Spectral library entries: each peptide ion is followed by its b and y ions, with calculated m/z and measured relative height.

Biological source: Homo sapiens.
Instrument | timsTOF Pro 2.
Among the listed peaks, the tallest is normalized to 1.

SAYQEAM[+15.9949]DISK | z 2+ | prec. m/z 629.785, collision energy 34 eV
462.256;0.60 <y4>,579.241;0.32 <b5>,609.291;0.43 <y5>,680.328;0.21 <y6>,
809.371;1.00 <y7>,937.430;0.57 <y8>

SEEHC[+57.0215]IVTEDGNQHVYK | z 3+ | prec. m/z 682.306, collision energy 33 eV
310.176;0.49 <y2>,346.124;0.51 <b3>,378.653;0.76 <b6^2>,423.217;1.00 <y7^2>,
478.711;0.84 <b8^2>,483.183;0.67 <b4>,545.252;0.18 <y9^2>,546.303;0.50 <y4>,
595.775;0.77 <y10^2>,643.214;0.75 <b5>,674.362;0.46 <y5>,756.298;0.54 <b6>,
818.836;0.58 <b14^2>,845.426;0.87 <y7>,850.396;0.55 <y14^2>,855.367;0.51 <b7>,
868.371;0.63 <b15^2>,949.902;0.75 <b16^2>,960.453;0.33 <y8>,1085.457;0.32 <b9>,
1089.496;0.79 <y9>,1190.544;0.54 <y10>,1200.484;0.35 <b10>

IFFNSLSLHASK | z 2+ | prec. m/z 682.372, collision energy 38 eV
305.182;0.83 <y3>,408.228;0.62 <b3>,442.241;1.00 <y4>,522.271;0.59 <b4>,
555.325;0.23 <y5>,609.303;0.65 <b5>,642.357;0.94 <y6>,755.441;0.66 <y7>,
842.473;0.57 <y8>,922.503;0.49 <b8>,956.516;0.32 <y9>,1103.584;0.37 <y10>,
1250.653;0.23 <y11>

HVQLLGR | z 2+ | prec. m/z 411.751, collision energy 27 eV
175.119;0.61 <y1>,237.135;0.34 <b2>,345.224;0.46 <y3>,365.193;0.46 <b3>,
458.309;0.56 <y4>,586.367;1.00 <y5>,591.361;0.30 <b5>,685.436;0.95 <y6>

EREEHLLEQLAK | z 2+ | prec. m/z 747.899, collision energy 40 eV
459.293;0.48 <y4>,544.236;0.99 <b4>,681.295;1.00 <b5>,701.419;0.42 <y6>,
951.562;0.27 <y8>,1036.506;0.25 <b8>,1348.686;0.70 <b11>

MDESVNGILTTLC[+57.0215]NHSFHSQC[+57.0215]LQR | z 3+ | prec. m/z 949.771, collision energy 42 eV
376.117;1.00 <b3>,463.149;0.36 <b4>,562.218;0.23 <b5>,676.261;0.30 <b6>,
733.282;0.47 <b7>,787.341;0.38 <y12^2>,791.383;0.43 <y6>,843.883;0.59 <y13^2>,
846.366;0.32 <b8>,894.407;0.66 <y14^2>,928.442;0.28 <y7>,944.931;0.54 <y15^2>,
959.450;0.47 <b9>,1001.473;0.38 <y16^2>,1058.015;0.40 <y17^2>,1060.498;0.27 <b10>,
1075.510;0.45 <y8>,1086.526;0.36 <y18^2>,1143.547;0.13 <y19^2>,1162.542;0.43 <y9>,
1236.597;0.63 <y21^2>

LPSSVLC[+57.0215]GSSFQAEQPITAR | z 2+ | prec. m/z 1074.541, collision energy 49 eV
298.176;0.94 <b3>,484.277;0.70 <b5>,557.341;0.34 <y5>,597.361;0.18 <b6>,
814.413;1.00 <b8>,814.442;0.54 <y7>,885.479;0.50 <y8>,901.445;0.80 <b9>,
1013.537;0.71 <y9>,1247.638;0.80 <y11>,1263.604;0.38 <b12>,1391.691;0.36 <y13>

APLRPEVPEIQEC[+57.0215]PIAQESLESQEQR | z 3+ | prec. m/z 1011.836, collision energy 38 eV
438.282;0.88 <b4>,495.274;0.74 <b9^2>,560.279;0.39 <y4>,615.846;0.36 <b11^2>,
617.289;0.71 <y10^2>,647.311;0.74 <y5>,680.367;0.61 <b12^2>,757.876;0.65 <y13^2>,
760.382;0.66 <b13^2>,763.446;0.24 <b7>,776.353;0.75 <y6>,837.891;0.52 <y14^2>,
889.437;1.00 <y7>,900.969;0.52 <b16^2>,964.999;0.31 <b17^2>,976.469;0.67 <y8>,
1102.625;0.28 <b10>,1105.512;0.34 <y9>,1194.099;0.41 <b21^2>,1233.571;0.25 <y10>,
1237.615;0.48 <b22^2>,1304.608;0.23 <y11>,1514.745;0.26 <y13>,1519.757;0.41 <b13>

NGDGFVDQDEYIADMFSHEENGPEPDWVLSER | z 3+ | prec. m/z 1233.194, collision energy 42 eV
344.120;1.00 <b4>,491.188;0.59 <b5>,501.256;0.24 <y8^2>,504.278;0.92 <y4>,
590.257;0.38 <b6>,603.346;0.52 <y5>,705.284;0.73 <b7>,948.369;0.43 <b9>,
1001.505;0.34 <y8>,1014.458;0.83 <y17^2>,1079.979;0.95 <y18^2>,1137.492;0.55 <y19^2>,
1173.011;0.93 <y20^2>,1207.479;0.76 <b21^2>,1227.600;0.49 <y10>,1235.990;0.06 <b22^2>,
1353.559;0.18 <b12>,1497.148;0.80 <y25^2>